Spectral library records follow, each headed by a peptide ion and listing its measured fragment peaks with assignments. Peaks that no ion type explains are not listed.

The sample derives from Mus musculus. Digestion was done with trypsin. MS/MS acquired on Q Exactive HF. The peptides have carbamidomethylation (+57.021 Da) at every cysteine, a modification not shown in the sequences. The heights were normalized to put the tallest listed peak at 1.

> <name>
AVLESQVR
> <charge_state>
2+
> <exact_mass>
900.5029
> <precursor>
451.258
Product m/z,Rel. Int.,annotation
830.4714,0.02,y7+
731.4045,1.00,y6+
713.3921,0.02,y6-H2O+
618.3204,0.60,y5+
600.3094,0.06,y5-H2O+
489.2778,0.54,y4+
472.2518,0.02,y4-NH3+
402.2472,0.04,y3+
366.2055,0.05,y6++
357.2006,0.03,y6-H2O++
284.1965,0.05,b3+
274.1873,0.08,y2+
257.1610,0.02,y2-NH3+
243.1337,0.12,int. LE
216.0980,0.03,int. SQ
215.1390,0.17,int. LE-CO
213.1594,0.04,int. VL
198.0871,0.03,int. SQ-H2O
185.1647,0.09,int. VL-CO
175.1189,0.11,y1+
171.1127,0.46,b2+
143.1179,0.92,a2+
102.0553,0.02,imm(E)
Confidence: 99%